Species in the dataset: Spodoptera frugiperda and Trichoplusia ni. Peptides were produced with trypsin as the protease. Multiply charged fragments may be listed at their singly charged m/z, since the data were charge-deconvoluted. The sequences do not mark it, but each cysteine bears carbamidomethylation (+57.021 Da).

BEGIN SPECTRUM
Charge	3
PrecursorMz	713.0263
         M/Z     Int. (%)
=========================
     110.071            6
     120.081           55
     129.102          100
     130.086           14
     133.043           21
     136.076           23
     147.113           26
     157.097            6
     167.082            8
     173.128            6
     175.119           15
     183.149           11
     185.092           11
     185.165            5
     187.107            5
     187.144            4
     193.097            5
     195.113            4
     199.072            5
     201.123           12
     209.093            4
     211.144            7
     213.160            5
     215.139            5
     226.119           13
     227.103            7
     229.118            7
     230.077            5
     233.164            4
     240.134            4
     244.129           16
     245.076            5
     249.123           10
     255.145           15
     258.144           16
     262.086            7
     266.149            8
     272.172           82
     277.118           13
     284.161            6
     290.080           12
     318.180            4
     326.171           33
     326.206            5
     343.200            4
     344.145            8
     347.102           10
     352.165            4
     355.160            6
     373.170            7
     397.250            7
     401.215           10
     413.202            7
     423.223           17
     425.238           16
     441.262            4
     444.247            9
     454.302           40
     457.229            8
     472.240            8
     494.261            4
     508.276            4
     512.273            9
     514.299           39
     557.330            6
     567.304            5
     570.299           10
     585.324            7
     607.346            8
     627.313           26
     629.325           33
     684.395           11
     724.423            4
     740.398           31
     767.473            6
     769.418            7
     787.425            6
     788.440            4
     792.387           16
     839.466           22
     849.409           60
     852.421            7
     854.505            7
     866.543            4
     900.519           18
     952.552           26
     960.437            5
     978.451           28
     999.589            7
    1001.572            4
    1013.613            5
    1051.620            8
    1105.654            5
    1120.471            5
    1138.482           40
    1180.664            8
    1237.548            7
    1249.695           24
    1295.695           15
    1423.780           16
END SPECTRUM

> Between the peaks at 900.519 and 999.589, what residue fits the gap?
Spacing 99.070 -> valine (V), residue mass 99.068.

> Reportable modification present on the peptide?
None.

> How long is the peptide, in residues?
Length: 18 residues.

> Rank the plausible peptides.
FKPLDVSLVCEGYDLEPR
How sure: 99%

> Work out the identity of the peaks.
272.172 is y2 | 849.409 is y7 | 120.081 is F immonium | 1138.482 is y9 | 514.299 is y4 | 326.171 is internal-PLD | 629.325 is y5 | 978.451 is y8 | 136.076 is Y immonium | 133.043 is C(cam) immonium | 900.519 is b8 | 792.387 is y6 | 425.238 is internal-PLDV | 175.119 is y1 | 255.145 is y2-NH3 | 401.215 is y3 | 347.102 is internal-CEG | 512.273 is internal-PLDVS | 769.418 is b7-H2O | 1237.548 is y10 | 999.589 is b9 | 960.437 is y8-H2O | 1120.471 is y9-H2O

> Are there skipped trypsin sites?
Missed sites: 0.

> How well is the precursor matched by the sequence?
The theoretical value, m/z 713.0260, yields a relative error of +0.4 ppm.

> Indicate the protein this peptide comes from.
SFRICE_024496 (SFRICE_024496, A0A2H1VDW4, Spodoptera frugiperda), residues 22 to 39.

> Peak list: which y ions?
y1, y2, y3, y4, y5, y6, y7, y8, y9 and y10.